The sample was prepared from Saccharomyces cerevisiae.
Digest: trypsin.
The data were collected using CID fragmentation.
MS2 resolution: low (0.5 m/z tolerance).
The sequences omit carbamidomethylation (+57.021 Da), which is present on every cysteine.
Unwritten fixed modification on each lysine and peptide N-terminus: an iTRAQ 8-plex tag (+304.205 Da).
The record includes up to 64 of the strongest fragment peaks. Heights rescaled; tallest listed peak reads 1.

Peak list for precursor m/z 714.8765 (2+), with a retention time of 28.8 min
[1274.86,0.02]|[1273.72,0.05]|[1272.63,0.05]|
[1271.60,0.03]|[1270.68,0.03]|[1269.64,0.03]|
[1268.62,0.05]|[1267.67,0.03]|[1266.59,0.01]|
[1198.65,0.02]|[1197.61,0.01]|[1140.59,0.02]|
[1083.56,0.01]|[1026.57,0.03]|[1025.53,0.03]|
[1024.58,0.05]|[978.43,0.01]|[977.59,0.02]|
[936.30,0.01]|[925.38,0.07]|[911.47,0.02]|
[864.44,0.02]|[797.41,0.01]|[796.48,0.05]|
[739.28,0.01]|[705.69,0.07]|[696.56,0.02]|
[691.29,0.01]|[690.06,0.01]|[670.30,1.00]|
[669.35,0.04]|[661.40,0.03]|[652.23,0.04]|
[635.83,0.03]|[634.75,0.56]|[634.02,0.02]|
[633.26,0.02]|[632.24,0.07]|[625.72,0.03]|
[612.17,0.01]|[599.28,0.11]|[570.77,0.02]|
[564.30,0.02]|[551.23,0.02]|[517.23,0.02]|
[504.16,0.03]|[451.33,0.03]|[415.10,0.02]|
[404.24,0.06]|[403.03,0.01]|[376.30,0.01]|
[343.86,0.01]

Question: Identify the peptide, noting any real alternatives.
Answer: {"VFTSWTGGGAAA": "99%"}

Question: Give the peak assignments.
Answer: 504.16 = y7, 404.24 = b1, 652.23 = b3, 925.38 = b5, 1026.57 = b6, 599.28 = b9^2, 1268.62 = b10, 1269.64 = b10 13C

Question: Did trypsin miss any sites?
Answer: None were missed.